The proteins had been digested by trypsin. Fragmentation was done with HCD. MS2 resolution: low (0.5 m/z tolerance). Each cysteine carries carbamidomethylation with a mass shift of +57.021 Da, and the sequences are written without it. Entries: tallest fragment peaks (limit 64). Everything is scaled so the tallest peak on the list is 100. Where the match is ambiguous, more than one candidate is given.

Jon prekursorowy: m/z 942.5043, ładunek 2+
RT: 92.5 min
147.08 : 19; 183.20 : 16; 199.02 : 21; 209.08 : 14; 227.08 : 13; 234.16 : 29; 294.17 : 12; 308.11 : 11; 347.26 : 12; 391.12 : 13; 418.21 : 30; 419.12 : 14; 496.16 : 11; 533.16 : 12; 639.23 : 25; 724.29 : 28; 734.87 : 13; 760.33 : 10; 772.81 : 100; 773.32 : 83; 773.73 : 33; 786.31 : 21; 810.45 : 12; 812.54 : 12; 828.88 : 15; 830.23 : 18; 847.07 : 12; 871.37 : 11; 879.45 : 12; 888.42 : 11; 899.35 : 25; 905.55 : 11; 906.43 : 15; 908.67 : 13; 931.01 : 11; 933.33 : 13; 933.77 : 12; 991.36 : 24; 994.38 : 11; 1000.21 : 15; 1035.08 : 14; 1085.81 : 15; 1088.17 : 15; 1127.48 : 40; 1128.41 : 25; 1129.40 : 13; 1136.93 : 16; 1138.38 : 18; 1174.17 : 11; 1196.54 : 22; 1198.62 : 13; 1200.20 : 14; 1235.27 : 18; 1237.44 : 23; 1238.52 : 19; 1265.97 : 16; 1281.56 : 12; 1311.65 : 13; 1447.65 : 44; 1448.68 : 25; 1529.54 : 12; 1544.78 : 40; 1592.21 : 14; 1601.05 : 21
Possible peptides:
1) EPLPPLSEDFLLDALSK 0.99
Monoisotopic mass: 1882.9928 Da | Mass error: +0.7 ppm | Bonds covered: 10 of 16 | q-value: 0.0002
Peak identities:
147.08 : 19 "y_1"; 183.20 : 16 "unknown"; 199.02 : 21 "a_2"; 209.08 : 14 "b_2-H2O"; 227.08 : 13 "b_2"; 234.16 : 29 "y_2"; 294.17 : 12 "unknown"; 308.11 : 11 "unknown"; 347.26 : 12 "y_3"; 391.12 : 13 "unknown"; 418.21 : 30 "y_4"; 419.12 : 14 "unknown"; 496.16 : 11 "unknown"; 533.16 : 12 "y_5"; 639.23 : 25 "unknown"; 724.29 : 28 "y_13 2+"; 734.87 : 13 "unknown"; 760.33 : 10 "unknown"; 772.81 : 100 "y_14 2+"; 773.32 : 83 "unknown"; 773.73 : 33 "unknown"; 786.31 : 21 "unknown"; 810.45 : 12 "unknown"; 812.54 : 12 "unknown"; 828.88 : 15 "unknown"; 830.23 : 18 "unknown"; 847.07 : 12 "unknown"; 871.37 : 11 "unknown"; 879.45 : 12 "unknown"; 888.42 : 11 "y_8-H2O"; 899.35 : 25 "unknown"; 905.55 : 11 "unknown"; 906.43 : 15 "y_8"; 908.67 : 13 "unknown"; 931.01 : 11 "unknown"; 933.33 : 13 "p-H2O 2+"; 933.77 : 12 "unknown"; 991.36 : 24 "unknown"; 994.38 : 11 "unknown"; 1000.21 : 15 "unknown"; 1035.08 : 14 "unknown"; 1085.81 : 15 "unknown"; 1088.17 : 15 "unknown"; 1127.48 : 40 "unknown"; 1128.41 : 25 "unknown"; 1129.40 : 13 "unknown"; 1136.93 : 16 "unknown"; 1138.38 : 18 "unknown"; 1174.17 : 11 "unknown"; 1196.54 : 22 "unknown"; 1198.62 : 13 "unknown"; 1200.20 : 14 "unknown"; 1235.27 : 18 "unknown"; 1237.44 : 23 "y_11"; 1238.52 : 19 "unknown"; 1265.97 : 16 "unknown"; 1281.56 : 12 "unknown"; 1311.65 : 13 "unknown"; 1447.65 : 44 "y_13"; 1448.68 : 25 "unknown"; 1529.54 : 12 "unknown"; 1544.78 : 40 "y_14"; 1592.21 : 14 "unknown"; 1601.05 : 21 "unknown"